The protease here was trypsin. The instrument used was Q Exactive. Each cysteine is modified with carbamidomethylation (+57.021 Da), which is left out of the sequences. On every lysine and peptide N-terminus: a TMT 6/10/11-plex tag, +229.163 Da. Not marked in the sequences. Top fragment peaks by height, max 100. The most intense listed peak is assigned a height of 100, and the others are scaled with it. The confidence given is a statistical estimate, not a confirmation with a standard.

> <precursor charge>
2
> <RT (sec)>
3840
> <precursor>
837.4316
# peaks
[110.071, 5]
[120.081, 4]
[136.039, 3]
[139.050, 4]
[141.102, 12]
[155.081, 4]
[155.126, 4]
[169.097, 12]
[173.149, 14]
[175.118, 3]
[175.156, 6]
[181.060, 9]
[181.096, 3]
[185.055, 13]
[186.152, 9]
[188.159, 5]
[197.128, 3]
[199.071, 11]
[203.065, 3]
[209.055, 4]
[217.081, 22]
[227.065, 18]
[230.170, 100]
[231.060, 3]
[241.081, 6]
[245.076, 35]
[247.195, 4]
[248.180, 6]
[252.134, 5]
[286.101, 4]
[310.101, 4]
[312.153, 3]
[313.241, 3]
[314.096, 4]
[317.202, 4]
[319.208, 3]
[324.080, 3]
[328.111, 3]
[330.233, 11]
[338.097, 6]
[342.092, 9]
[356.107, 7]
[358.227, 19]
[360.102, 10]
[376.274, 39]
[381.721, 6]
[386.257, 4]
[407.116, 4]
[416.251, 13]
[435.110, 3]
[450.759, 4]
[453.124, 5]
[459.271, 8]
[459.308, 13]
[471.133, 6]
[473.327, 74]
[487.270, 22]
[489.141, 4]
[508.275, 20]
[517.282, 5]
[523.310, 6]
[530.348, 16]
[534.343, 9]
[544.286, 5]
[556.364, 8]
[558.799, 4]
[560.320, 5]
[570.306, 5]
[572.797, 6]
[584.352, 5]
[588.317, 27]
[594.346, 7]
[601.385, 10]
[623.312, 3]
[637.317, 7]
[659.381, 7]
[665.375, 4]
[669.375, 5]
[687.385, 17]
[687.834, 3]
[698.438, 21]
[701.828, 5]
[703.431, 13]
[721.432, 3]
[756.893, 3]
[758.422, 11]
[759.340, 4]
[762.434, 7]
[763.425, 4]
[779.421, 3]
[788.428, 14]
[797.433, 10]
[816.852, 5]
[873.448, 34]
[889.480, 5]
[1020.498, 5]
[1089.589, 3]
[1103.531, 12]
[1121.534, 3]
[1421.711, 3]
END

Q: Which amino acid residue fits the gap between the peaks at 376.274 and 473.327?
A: The residue matching the gap of 97.053 is proline (P), residue mass 97.053.

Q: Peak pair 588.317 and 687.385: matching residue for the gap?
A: Difference 99.068, in line with valine (V) (residue mass 99.068).

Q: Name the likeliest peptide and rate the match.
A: QETVADFT[Phospho]PK
Estimated probability: 99%

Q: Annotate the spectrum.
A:
mz,ion
376.27,y1 +K
473.33,y2 +P
358.23,b1 +Q
487.27,b2 +E
588.32,b3 +T
687.39,b4 +V
758.42,b5 +A
873.45,b6 +D
556.36,y3-H3PO4
637.32,y3-NH3
703.43,y4-H3PO4
570.31,b3-H2O
669.38,b4-H2O
330.23,a1
459.27,a2
560.32,a3
120.08,Imm-F
230.17,intact tag

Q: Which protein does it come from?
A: Pre-mRNA-processing factor 40 homolog A (PRPF40A, O75400), residues 366 to 375.

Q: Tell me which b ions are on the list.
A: b1, b2, b3, b4, b5 and b6.

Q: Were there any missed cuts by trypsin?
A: Missed cleavages: none.

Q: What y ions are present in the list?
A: y1 and y2.